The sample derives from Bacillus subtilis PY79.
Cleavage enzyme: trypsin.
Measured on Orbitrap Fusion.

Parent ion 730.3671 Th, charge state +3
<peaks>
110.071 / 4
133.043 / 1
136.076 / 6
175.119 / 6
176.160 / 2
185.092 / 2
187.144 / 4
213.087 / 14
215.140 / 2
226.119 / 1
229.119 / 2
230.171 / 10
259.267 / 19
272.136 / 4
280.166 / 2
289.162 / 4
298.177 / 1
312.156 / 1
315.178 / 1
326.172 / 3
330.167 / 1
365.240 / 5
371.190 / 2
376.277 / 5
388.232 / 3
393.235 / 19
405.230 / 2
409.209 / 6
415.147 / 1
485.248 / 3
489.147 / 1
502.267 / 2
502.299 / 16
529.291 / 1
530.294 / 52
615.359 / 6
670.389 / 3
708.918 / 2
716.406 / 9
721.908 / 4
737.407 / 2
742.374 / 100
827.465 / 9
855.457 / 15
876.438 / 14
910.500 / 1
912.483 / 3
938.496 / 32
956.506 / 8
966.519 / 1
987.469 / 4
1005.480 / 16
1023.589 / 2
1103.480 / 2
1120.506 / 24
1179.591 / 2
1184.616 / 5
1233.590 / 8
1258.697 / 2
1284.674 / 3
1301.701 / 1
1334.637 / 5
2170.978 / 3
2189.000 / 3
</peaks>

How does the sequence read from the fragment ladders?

The precursor's neutral mass is 2188.079 Da, given m/z 730.3671 and charge 3+.

Reading from the C-terminal end, the y series starts at water plus a proton (19.018):
y1 175.119: +156.101 = R
y2 289.162: +114.043 = N
y3 388.232: +99.070 = V
y5 615.359: +227.127 = a gap that could be A + R, or L/I + N, or Q + V
y6 716.406: +101.047 = T
y7 876.438: +160.032 = C(+57.02)
y8 1005.480: +129.042 = E
y9 1120.506: +115.026 = D
y10 1233.590: +113.084 = L/I
y11 1334.637: +101.047 = T
The whole peptide (MH+) lies 854.45 above the last y ion, matching a gap, left open

Stepping through the b ions from the N-terminus, beginning from a proton (1.007):
b1 393.235: +392.228 = Y with the terminal +229.16
b2 530.294: +137.059 = H
b4 742.374: +212.080 = a gap that could be D + P
b5 855.457: +113.083 = L/I
b6 956.506: +101.049 = T
b8 1184.616: +228.110 = a gap that could be D + L/I, or E + V, or M + P

Partial sequence: (tmt)-YH(212.080 Da)LTLDEC(cam)T(227.127 Da)VNR. Leu and Ile weigh the same, so both are written L.

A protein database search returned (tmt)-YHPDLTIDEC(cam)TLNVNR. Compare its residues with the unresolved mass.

The gap of 212.080 is PD, calculated 212.080.
The gap of 227.127 is LN, calculated 227.127.
The whole peptide comes to 2188.079 Da, against 2188.079 measured.

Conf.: near certain
Ion assignments: 175.119 is y1, 289.162 is y2, 388.232 is y3, 615.359 is y5, 716.406 is y6, 876.438 is y7, 1005.480 is y8, 1120.506 is y9, 1233.590 is y10, 1334.637 is y11, 393.235 is b1, 530.294 is b2, 742.374 is b4, 855.457 is b5, 956.506 is b6, 1184.616 is b8, 272.136 is y2-NH3, 485.248 is y4-NH3, 987.469 is y8-H2O, 1103.480 is y9-NH3, 938.496 is b6-H2O, 365.240 is a1, 502.299 is a2, 827.465 is a5, 185.092 is int(PD-CO), 187.144 is int(LT-CO), 213.087 is int(PD), 215.140 is int(LT), 229.119 is int(DL), 312.156 is int(DLT-H2O), 326.172 is int(PDL), 330.167 is int(DLT), 110.071 is imm. H, 133.043 is imm. C(cam), 136.076 is imm. Y, 230.171 is intact tag